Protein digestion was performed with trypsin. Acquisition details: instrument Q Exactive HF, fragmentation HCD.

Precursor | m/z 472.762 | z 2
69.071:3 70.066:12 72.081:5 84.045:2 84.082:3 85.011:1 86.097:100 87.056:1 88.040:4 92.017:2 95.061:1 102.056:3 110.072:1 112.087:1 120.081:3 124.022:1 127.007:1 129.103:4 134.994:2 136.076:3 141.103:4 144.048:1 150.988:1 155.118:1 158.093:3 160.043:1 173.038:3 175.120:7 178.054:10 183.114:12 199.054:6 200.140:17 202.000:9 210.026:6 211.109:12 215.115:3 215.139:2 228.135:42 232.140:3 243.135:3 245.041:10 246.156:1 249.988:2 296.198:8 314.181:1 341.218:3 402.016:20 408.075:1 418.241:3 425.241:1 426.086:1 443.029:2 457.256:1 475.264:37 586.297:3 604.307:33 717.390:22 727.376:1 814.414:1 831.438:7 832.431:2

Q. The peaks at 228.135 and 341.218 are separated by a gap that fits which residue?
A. The interval measures 113.083 and matches leucine or isoleucine (L/I), residue mass 113.084.

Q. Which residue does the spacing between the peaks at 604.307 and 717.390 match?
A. The two peaks differ by 113.083; this matches leucine or isoleucine (L/I), residue mass 113.084.

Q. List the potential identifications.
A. {"INIEGSVGR": "99%"}

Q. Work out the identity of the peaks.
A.
175.120: y(1)
232.140: y(2)
418.241: y(4)
475.264: y(5)
604.307: y(6)
717.390: y(7)
831.438: y(8)
228.135: b(2)
341.218: b(3)
158.093: y(1)-NH3
215.115: y(2)-NH3
314.181: y(3)-NH3
457.256: y(5)-H2O
586.297: y(6)-H2O
814.414: y(8)-NH3
211.109: b(2)-NH3
200.140: a(2)
215.139: int. IE-CO
243.135: int. IE
72.081: V immonium
84.045: E-H2O immonium
86.097: L/I immonium
87.056: N immonium
102.056: E immonium
112.087: R-NH3 immonium

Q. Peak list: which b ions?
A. b2 and b3.